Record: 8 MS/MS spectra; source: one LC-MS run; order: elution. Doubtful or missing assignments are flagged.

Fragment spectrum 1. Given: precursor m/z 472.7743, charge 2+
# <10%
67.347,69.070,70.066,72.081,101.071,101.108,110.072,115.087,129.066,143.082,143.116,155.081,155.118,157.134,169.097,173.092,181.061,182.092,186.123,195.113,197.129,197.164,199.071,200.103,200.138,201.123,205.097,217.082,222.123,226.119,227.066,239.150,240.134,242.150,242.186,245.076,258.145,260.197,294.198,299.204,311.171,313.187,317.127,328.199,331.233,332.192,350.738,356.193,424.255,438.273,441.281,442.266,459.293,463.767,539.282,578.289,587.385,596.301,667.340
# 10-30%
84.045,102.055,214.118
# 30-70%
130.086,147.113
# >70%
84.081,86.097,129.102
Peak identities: 147.113 is y1 +K | 260.197 is y2 +I | 331.233 is y3 +A | 459.293 is y4 +Q | 587.385 is y5 +K | 294.198 is y5^2+ | 350.738 is y6^2+ +I | 245.076 is b2 +ED | 129.102 is y1-18 | 130.086 is y1-17 | 242.186 is y2-18 | 441.281 is y4-18 | 442.266 is y4-17 | 227.066 is b2-18 | 596.301 is b5-18 | 667.340 is b6-18 | 102.055 is a1 | 217.082 is a2 | 463.767 is precursor-18^2+ | 313.187 is internal-QAI | 328.199 is internal-KQA | 84.045 is imm(E-18) | 84.081 is imm(K-17) | 86.097 is imm(L/I) | 101.071 is imm(Q) | 101.108 is imm(K)
Peptide matches:
1) EDIKQAIK (90%)
Precursor mass error: +0.2 ppm
Measured neutral mass: 943.534 Da

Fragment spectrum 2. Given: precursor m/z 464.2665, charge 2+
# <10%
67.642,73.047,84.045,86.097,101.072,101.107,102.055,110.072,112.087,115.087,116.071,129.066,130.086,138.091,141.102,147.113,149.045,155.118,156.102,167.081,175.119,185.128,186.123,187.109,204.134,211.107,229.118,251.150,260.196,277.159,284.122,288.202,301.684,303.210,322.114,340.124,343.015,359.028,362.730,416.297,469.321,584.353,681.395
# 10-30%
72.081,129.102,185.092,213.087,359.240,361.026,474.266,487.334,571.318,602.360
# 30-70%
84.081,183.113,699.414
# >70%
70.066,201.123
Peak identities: 147.113 is y1 +K | 204.134 is y2 +G | 602.360 is y5 +ERL | 301.684 is y5^2+ | 699.414 is y6 +P | 229.118 is b2 +DL | 129.102 is y1-18 | 130.086 is y1-17 | 186.123 is y2-18 | 187.109 is y2-17 | 584.353 is y5-18 | 211.107 is b2-18 | 201.123 is a2 | 70.066 is imm(P) | 84.045 is imm(E-18) | 84.081 is imm(K-17) | 86.097 is imm(L/I) | 101.107 is imm(K) | 102.055 is imm(E) | 112.087 is imm(R-17)
Peptide matches:
1) DLPERLGK (40%)
2) another sequence or form (60%)
Measured neutral mass: 926.518 Da

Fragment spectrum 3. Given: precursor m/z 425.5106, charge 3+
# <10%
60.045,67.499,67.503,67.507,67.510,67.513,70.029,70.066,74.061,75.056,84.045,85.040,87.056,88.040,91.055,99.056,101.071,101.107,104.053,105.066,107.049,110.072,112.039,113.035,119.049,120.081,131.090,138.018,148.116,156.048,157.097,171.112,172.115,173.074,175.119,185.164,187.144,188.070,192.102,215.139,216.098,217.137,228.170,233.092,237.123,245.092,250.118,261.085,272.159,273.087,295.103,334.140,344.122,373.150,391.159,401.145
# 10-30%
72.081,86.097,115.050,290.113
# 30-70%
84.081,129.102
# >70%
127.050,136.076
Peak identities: none
Peptide matches: no confident match
Measured neutral mass: 1273.510 Da

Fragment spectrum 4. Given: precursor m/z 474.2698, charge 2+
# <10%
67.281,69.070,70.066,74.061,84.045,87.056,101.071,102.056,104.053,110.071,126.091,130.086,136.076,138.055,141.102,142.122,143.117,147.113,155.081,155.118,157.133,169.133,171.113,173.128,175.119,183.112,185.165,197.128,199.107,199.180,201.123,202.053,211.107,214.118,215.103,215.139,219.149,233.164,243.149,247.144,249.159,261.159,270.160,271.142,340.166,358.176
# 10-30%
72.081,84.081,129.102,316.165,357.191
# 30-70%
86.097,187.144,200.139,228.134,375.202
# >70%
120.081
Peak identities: none
Peptide matches: no confident match
Measured neutral mass: 946.525 Da

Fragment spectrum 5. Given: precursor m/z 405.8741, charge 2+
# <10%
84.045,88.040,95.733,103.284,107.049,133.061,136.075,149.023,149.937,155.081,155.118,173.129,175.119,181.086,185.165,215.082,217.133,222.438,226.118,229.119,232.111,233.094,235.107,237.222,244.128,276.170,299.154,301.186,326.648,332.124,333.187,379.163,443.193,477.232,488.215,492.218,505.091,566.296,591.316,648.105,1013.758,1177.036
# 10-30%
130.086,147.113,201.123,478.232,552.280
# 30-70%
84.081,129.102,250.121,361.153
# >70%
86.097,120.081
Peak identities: none
Peptide matches: none found
Measured neutral mass: 809.734 Da

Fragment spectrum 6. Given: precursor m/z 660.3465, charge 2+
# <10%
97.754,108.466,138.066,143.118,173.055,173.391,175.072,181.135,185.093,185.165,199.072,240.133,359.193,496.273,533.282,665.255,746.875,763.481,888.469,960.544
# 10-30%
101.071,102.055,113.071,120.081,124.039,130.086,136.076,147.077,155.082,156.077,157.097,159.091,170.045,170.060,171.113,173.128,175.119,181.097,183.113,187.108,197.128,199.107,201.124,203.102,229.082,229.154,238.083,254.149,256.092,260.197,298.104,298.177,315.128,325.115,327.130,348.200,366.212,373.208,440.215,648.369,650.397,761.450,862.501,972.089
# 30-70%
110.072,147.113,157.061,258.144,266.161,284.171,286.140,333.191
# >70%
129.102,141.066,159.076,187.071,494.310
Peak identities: 147.113 is y1 +K | 333.191 is y2 +W | 648.369 is y5 +TTI | 761.450 is y6 +I | 862.501 is y7 +T | 187.071 is b2 +GE | 129.102 is y1-18 | 130.086 is y1-17 | 256.092 is b3-18 | 159.076 is a2 | 102.055 is imm(E) | 159.091 is imm(W)
Peptide matches:
1) GESSPTITTIWK (90%)
Precursor mass error: +1.2 ppm
Measured neutral mass: 1318.678 Da
Another precursor seems to contribute: DGIVTAIGVPLHK, charge 2, m/z 660.39; its peaks: 173.055 is b2 | 284.171 is y2 | 286.140 is b3 | 494.310 is y4 | 650.397 is y6 | 763.481 is y7

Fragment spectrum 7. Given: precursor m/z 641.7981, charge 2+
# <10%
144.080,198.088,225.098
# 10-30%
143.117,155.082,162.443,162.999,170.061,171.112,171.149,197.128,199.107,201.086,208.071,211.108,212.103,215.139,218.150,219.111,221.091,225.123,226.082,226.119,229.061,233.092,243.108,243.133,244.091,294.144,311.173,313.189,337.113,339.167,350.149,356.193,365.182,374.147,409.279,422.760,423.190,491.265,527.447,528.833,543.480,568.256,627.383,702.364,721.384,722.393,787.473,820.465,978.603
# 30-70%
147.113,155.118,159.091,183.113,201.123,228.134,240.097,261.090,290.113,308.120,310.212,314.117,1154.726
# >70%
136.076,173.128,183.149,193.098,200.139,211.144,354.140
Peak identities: none
Peptide matches: unidentified
Measured neutral mass: 1281.582 Da

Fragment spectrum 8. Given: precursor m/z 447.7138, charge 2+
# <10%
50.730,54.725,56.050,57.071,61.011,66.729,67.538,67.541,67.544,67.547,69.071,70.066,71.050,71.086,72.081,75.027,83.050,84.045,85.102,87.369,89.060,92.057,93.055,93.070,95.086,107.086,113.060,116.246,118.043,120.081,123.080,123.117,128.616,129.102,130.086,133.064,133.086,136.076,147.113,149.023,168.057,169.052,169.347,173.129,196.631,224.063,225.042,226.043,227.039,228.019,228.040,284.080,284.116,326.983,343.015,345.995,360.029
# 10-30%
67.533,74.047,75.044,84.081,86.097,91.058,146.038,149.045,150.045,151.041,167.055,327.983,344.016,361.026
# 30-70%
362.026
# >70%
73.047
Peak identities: none
Peptide matches: not identified
Measured neutral mass: 893.413 Da

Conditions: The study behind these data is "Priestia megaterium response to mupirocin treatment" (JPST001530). Origin (species): Priestia megaterium NBRC 15308 = ATCC 14581. The study examines the expression of two isoleucyl-tRNA synthetase genes (ileS1, constitutive; ileS2, stress-induced and conferring mupirocin resistance) in Priestia megaterium. Cells were grown under control conditions and with mupirocin, and their proteomes were analysed. Proteomic analysis of Priestia megaterium cells on a Q Exactive mass spectrometer. Sample conditions: strain: NBRC 15308 (ATCC 14581). Protein cleavage by trypsin. The data come from Q Exactive.